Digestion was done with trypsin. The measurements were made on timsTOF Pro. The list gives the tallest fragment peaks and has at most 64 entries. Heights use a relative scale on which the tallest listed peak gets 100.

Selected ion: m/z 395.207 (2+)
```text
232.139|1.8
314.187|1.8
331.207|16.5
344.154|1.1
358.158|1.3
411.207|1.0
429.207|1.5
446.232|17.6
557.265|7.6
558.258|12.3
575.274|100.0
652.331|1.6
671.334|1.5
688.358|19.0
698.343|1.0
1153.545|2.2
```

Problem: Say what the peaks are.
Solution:
y2 +GR: 232.14
y3 +V: 331.21
y4 +D: 446.23
y5 +E: 575.27
y6 +L: 688.36
y4-NH3: 429.21
y5-H2O: 557.27
y6-NH3: 671.33
int. LED: 358.16

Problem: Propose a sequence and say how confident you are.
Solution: TLEDVGR, confident, 99%